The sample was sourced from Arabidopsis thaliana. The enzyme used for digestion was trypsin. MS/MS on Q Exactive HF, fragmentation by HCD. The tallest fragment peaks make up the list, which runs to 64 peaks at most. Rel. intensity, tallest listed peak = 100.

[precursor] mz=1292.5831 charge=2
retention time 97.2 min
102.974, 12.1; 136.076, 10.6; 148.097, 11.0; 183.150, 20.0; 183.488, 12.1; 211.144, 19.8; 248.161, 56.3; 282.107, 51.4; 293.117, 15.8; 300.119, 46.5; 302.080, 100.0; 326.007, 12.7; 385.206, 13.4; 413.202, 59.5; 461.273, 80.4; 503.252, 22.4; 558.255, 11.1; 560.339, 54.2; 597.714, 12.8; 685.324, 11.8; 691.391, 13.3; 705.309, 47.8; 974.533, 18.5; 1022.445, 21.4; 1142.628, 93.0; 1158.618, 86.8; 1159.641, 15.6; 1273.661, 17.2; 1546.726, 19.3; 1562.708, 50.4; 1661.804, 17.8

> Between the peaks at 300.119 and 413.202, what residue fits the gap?
It works out to 113.083, which fits leucine or isoleucine (L/I) (residue mass 113.084).

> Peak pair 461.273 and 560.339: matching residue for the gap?
For a gap of 99.066, the match is valine (V), with residue mass 99.068.

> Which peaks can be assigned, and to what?
| m/z | ion |
|---|---|
| 136.076 | imm. Y |
| 183.150 | int PI-CO |
| 211.144 | int PI |
| 248.161 | y(2) |
| 282.107 | b(3)-H2O |
| 300.119 | b(3) |
| 385.206 | a(4) |
| 413.202 | b(4) |
| 461.273 | y(4) |
| 503.252 | int PIYE |
| 558.255 | b(5)-H2O |
| 560.339 | y(5) |
| 705.309 | b(6) |
| 974.533 | y(9) |
| 1022.445 | b(9) |
| 1158.618 | y(11) |
| 1562.708 | y(14) |

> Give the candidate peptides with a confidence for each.
DSPIYESMVEC[Carbamidomethyl]DPSGPLM[Oxidation]VNVTK [99%]

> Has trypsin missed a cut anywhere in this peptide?
No site was missed.

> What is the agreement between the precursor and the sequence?
Expected m/z 1292.5844; deviation -1.0 ppm.

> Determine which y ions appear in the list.
y2, y4, y5, y9, y11 and y14.